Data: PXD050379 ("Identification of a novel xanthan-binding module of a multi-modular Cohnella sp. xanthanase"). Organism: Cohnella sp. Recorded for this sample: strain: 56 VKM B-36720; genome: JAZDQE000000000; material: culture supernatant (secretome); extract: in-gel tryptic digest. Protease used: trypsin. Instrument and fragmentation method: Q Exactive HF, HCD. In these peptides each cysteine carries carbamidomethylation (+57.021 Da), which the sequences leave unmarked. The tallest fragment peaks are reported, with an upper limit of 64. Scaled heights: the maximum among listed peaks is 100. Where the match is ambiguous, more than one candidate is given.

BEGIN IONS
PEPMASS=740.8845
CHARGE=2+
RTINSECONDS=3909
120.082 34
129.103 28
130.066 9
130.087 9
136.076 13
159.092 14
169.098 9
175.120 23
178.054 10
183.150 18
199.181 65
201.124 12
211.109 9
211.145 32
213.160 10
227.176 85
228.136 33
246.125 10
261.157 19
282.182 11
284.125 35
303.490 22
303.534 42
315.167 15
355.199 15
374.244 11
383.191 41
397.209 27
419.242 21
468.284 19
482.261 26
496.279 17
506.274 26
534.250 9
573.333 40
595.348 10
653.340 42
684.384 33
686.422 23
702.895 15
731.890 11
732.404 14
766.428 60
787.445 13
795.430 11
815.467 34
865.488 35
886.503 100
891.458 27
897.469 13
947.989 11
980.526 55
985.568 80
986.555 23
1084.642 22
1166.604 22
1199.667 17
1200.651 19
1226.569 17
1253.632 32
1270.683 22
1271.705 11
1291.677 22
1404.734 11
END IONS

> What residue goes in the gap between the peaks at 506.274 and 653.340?
Observed 147.066, residue mass 147.068, matched to phenylalanine (F).

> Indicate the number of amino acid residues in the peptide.
Number of residues: 12.

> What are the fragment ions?
- immonium F, 120.082
- immonium W, 159.092
- y1+, 175.120
- b2-NH3+, 211.109
- b2+, 228.136
- b3+, 315.167
- y3+, 419.242
- y4+, 506.274
- y5+, 653.340
- parent-H2O++, 731.890
- y6+, 766.428
- y7+, 865.488
- y8+, 980.526
- y9+, 1166.604
- y10+, 1253.632

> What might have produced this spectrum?
LNSWDVLFSPFR (0.99)

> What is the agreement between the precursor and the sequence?
Calculated m/z: 740.8828; error: +2.3 ppm.

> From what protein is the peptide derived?
Putative membrane protein (DFP98_101369, A0A3D9KRP7, Cohnella phaseoli), residues 181 to 192.